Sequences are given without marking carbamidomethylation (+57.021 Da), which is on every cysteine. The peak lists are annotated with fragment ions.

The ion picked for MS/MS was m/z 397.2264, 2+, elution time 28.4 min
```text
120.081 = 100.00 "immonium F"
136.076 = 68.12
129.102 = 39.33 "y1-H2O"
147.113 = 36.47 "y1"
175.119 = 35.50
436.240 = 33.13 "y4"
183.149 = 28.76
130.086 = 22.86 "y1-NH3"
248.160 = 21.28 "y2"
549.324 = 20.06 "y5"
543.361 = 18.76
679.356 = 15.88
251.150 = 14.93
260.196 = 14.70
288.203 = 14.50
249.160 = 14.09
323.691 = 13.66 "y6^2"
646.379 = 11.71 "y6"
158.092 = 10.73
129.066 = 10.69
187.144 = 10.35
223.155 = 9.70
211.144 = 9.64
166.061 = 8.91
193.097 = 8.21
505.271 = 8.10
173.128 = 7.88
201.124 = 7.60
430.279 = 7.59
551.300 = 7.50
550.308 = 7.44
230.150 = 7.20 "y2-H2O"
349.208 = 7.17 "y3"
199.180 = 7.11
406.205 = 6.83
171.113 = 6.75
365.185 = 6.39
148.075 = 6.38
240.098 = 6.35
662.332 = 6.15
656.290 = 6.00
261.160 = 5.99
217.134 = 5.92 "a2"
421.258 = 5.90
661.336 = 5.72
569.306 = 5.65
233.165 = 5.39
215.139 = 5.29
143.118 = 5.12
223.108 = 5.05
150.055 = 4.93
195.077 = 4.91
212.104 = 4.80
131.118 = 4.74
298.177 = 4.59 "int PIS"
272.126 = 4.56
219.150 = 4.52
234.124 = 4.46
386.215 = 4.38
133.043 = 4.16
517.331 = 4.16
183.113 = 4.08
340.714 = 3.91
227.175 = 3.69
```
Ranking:
* FPISTTK	99%
Mods: none; Elemental formula: C37H60N8O11; Theoretical neutral mass: 792.4382 Da; Precursor error: +0.1 ppm; Intensity explained: 40%; Protein: Protein phosphatase 1 regulatory subunit 12A (Ppp1r12a, Q9DBR7); Species: Mus musculus; Stretches of unproven order: none

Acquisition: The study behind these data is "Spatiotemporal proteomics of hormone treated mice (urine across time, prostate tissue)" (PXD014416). Source organism: Mus musculus. Digestion enzyme: trypsin. Setup: Q Exactive, HCD.